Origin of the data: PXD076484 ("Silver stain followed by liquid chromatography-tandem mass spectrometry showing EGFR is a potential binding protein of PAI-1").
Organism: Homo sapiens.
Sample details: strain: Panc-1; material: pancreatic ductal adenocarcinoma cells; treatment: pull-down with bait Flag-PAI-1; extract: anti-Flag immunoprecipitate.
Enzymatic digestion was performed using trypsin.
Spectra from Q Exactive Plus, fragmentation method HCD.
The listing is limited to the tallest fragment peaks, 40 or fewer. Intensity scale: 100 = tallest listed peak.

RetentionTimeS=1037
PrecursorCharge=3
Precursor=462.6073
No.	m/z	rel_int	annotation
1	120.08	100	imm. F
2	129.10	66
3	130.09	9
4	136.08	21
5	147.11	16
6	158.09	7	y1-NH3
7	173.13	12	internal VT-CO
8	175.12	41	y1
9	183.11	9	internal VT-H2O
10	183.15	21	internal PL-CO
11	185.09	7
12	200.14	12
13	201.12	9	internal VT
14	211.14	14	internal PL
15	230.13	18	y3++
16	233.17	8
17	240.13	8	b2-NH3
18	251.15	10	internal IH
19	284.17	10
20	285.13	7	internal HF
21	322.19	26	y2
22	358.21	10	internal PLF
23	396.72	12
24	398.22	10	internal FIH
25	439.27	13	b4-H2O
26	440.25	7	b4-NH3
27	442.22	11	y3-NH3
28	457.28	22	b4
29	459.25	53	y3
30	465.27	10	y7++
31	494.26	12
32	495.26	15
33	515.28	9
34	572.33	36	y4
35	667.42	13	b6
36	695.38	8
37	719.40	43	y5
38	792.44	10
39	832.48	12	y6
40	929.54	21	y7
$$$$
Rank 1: KQVTPLFIHFR
How sure: 0.99
Mods: none; Chemical formula: C67H104N18O14; Cleavages seen: 7 of 10; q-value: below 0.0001; Protein match: Aminopeptidase N (ANPEP, P15144); Species: Homo sapiens; Neutral mass: 1384.800 Da